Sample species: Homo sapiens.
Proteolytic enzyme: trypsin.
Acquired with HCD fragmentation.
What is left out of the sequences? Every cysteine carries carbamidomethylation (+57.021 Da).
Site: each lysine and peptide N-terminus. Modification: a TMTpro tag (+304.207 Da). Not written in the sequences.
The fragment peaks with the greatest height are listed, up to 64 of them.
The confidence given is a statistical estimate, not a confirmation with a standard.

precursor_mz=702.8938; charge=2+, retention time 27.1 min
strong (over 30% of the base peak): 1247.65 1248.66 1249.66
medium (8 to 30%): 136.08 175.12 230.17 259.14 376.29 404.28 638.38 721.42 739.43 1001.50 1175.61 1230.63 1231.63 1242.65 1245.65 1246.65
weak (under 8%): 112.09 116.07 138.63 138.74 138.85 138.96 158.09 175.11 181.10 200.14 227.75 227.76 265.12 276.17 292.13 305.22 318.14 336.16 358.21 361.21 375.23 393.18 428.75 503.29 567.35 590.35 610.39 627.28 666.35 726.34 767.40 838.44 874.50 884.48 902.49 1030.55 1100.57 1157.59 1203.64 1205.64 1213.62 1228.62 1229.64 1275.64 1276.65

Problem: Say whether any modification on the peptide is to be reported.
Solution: None.

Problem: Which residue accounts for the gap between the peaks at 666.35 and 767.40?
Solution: Observed 101.05, residue mass 101.05, matched to threonine (T).

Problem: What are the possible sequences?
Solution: VYATYQVTR, 99%

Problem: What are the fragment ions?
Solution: 112.09 -> imm. R-NH3 | 136.08 -> imm. Y | 158.09 -> y1-NH3 | 175.12 -> y1 | 259.14 -> y2-NH3 | 276.17 -> y2 | 305.22 -> cleaved tag | 318.14 -> YAT-H2O internal | 336.16 -> YAT internal | 358.21 -> y3-NH3 | 375.23 -> y3 | 376.29 -> a1 | 393.18 -> TYQ internal | 404.28 -> b1 | 503.29 -> y4 | 567.35 -> b2 | 610.39 -> a3 | 638.38 -> b3 | 666.35 -> y5 | 721.42 -> b4-H2O | 739.43 -> b4 | 767.40 -> y6 | 838.44 -> y7 | 874.50 -> a5 | 884.48 -> b5-H2O | 902.49 -> b5 | 1001.50 -> y8 | 1030.55 -> b6

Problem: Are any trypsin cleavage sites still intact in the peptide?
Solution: Missed cleavages: none.

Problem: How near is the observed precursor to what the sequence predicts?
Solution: By calculation the m/z is 702.8940, which means an error of -0.2 ppm.

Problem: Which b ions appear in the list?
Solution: b1, b2, b3, b4, b5 and b6.